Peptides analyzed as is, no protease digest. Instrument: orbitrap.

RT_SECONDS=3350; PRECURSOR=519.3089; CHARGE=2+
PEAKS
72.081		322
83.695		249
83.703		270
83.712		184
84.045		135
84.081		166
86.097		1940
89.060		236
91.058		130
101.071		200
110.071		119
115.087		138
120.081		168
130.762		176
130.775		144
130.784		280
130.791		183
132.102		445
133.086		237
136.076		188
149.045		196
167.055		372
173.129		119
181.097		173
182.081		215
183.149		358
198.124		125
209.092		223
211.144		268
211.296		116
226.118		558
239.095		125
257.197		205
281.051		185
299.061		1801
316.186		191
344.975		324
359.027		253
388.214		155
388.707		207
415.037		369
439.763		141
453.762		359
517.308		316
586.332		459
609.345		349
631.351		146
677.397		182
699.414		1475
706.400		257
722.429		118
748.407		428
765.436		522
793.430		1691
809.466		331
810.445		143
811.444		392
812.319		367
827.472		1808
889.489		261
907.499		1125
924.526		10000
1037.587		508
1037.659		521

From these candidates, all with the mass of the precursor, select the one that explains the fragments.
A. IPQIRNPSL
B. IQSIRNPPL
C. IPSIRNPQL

The peptide is IPQIRNPSL (A). For the b and y ions, the match counts are 9 for A, 4 for B and 5 for C.

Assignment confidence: confident
Matched peaks:
ion	m/z
imm. Q-NH3	84.045
imm. L/I	86.097
imm. Q	101.071
y1	132.102
a2	183.149
int(PQ-CO)	198.124
b2	211.144
int(PQ)	226.118
y3	316.186
b8²⁺	453.762
y5	586.332
int(PQIRN)	609.345
y6	699.414
int(PQIRNP)	706.400
b6	722.429
y7-H2O	809.466
y7-NH3	810.445
y7	827.472
b8-NH3	889.489
y8-NH3	907.499
y8	924.526